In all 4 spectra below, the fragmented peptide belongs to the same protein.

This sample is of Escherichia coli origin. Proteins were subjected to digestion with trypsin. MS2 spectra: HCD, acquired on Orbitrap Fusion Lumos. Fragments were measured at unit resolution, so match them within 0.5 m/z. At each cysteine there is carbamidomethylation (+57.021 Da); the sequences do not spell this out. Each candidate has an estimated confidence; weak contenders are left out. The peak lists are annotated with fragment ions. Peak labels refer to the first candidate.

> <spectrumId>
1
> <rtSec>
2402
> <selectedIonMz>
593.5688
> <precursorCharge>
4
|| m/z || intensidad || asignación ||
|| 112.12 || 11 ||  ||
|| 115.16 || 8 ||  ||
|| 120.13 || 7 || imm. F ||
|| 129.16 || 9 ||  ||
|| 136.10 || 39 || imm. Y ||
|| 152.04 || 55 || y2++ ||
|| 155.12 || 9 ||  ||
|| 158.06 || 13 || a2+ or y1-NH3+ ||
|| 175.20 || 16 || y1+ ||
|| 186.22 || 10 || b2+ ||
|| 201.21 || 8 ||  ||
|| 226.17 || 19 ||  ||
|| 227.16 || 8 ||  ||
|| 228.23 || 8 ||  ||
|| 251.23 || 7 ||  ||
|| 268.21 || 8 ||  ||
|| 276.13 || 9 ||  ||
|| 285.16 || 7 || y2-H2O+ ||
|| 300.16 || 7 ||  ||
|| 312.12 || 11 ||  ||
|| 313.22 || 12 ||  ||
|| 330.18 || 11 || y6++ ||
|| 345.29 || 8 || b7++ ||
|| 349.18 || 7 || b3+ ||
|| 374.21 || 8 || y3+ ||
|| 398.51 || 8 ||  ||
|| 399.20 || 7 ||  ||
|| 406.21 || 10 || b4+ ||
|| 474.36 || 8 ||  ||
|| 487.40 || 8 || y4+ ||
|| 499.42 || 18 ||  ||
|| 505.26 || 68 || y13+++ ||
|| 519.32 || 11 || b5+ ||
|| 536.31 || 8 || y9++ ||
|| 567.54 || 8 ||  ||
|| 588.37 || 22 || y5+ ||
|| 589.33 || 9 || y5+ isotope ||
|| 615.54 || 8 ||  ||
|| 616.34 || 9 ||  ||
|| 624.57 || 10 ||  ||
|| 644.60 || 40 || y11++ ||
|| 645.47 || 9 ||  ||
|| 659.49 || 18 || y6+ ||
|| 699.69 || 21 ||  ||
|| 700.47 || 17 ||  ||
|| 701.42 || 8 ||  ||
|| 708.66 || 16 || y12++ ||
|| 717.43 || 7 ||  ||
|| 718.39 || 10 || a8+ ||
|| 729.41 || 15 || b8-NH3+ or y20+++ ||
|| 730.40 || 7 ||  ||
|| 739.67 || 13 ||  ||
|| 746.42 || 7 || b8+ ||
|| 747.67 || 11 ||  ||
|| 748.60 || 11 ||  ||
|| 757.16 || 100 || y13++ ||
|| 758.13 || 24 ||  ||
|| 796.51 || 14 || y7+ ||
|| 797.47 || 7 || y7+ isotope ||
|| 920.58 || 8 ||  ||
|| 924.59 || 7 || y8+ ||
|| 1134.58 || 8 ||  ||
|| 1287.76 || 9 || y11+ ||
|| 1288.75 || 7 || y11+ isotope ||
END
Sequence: NAYGILGGIPQSEFQHATIAKR
Certainty: very strong, 99%

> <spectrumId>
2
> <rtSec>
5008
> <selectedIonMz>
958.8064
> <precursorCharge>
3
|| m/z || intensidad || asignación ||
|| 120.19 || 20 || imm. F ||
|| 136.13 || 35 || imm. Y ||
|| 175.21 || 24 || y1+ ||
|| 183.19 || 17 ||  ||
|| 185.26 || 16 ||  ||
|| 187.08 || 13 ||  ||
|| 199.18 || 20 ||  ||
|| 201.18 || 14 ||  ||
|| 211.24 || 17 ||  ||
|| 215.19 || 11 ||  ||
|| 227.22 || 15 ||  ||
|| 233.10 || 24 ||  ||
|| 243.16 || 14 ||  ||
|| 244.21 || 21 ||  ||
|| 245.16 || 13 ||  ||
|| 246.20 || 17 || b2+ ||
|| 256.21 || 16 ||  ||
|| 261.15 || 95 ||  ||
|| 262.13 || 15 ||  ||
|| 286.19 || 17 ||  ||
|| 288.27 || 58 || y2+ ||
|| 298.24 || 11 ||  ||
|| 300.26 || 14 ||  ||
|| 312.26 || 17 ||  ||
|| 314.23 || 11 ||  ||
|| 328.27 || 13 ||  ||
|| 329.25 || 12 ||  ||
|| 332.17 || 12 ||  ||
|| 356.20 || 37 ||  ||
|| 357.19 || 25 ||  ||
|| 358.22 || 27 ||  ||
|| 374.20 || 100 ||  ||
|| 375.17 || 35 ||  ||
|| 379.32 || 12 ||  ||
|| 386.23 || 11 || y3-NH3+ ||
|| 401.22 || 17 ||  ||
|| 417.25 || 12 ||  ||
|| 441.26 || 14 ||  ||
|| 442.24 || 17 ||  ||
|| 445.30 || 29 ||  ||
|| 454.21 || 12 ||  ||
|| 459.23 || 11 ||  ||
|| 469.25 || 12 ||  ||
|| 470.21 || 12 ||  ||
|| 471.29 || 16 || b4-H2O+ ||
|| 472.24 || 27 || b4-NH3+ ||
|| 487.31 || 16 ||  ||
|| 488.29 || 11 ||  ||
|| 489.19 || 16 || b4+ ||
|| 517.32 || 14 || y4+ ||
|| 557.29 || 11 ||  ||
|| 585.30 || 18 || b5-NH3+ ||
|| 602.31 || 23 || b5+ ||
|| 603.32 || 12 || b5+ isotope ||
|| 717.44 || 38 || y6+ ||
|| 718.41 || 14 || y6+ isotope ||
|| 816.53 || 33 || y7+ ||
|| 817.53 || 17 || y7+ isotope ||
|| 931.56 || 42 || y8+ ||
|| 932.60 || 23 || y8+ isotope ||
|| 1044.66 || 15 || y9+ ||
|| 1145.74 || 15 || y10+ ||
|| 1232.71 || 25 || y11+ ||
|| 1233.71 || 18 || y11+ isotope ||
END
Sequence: MNENLPLYAFANTYSTLDVSLNDLR
Certainty: very strong, 99%

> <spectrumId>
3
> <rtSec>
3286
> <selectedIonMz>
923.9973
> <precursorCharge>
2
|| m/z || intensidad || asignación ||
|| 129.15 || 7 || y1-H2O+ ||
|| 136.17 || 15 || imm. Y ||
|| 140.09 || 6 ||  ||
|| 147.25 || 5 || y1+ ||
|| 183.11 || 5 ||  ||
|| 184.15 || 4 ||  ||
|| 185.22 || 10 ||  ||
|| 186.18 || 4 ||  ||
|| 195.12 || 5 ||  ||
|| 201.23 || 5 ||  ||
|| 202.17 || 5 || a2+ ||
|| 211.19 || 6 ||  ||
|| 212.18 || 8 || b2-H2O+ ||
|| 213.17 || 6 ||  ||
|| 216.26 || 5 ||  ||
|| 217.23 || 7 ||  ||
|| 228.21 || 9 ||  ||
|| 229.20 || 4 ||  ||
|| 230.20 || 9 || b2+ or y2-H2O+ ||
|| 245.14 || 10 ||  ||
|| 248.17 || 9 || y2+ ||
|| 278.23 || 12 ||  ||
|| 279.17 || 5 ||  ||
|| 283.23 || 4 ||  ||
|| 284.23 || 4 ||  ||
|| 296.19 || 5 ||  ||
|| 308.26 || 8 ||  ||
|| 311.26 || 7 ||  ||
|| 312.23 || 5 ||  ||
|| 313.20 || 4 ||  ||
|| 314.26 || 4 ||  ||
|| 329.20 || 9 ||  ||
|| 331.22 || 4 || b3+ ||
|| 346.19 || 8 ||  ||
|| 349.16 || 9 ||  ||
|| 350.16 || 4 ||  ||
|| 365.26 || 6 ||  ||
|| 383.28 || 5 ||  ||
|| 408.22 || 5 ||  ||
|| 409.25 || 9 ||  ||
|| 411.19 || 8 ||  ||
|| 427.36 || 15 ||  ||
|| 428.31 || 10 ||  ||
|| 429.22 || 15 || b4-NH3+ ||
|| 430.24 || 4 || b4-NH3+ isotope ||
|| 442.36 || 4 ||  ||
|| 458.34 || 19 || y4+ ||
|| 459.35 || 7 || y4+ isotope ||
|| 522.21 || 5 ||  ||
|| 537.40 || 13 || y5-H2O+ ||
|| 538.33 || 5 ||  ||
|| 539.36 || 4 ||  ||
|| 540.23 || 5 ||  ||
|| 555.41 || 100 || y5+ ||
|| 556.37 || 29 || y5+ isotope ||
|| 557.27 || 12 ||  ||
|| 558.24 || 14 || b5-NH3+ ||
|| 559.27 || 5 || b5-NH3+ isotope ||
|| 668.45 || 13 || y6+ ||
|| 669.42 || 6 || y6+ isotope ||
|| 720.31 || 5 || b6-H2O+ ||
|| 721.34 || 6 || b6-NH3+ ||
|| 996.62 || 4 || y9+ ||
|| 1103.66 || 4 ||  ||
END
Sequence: QTTDEYINTILPPLTK
Certainty: very strong, 99%

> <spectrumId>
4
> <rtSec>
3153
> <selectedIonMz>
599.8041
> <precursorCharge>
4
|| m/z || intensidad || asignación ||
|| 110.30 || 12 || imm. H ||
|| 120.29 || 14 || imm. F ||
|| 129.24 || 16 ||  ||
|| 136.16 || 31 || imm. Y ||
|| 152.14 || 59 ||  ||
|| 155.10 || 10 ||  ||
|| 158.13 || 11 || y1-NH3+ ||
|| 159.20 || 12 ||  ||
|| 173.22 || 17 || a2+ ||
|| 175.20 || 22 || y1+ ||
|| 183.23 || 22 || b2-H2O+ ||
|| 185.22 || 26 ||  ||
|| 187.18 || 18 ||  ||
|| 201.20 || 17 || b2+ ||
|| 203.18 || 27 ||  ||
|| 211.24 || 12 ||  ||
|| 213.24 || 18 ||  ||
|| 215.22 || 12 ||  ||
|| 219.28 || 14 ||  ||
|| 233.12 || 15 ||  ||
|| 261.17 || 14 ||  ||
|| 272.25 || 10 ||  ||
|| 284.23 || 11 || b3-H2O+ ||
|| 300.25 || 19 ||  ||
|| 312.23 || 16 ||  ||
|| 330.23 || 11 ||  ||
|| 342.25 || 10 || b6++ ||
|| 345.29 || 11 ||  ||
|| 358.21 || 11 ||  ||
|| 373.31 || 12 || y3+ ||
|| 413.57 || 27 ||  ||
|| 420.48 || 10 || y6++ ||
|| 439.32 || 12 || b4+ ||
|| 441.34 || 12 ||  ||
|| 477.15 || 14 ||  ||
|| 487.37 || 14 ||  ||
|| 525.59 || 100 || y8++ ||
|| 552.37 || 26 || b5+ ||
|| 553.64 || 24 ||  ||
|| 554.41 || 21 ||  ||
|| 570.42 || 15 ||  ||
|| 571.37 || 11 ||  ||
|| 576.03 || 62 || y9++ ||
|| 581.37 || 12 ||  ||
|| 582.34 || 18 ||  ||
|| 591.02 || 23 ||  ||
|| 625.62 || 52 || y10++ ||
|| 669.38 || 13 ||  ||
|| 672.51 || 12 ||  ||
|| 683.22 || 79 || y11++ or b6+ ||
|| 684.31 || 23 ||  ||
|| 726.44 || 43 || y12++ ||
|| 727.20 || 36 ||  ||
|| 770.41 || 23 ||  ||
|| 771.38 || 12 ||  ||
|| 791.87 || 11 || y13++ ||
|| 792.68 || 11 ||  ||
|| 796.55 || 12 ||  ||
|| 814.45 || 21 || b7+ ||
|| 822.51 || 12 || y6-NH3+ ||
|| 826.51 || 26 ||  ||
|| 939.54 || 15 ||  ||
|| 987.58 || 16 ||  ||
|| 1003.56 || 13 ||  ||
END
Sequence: SLTHLMMMSDVTPIYFRPTR
Certainty: very strong, 99%

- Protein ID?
  Inducible lysine decarboxylase (cadA, P0A9H4).

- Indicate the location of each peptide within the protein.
  MNENLPLYAFANTYSTLDVSLNDLR (73-97), QTTDEYINTILPPLTK (119-134), SLTHLMMMSDVTPIYFRPTR (247-266), NAYGILGGIPQSEFQHATIAKR (267-288).

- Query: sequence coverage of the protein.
  Coverage by residue: 83 of 715 (12%).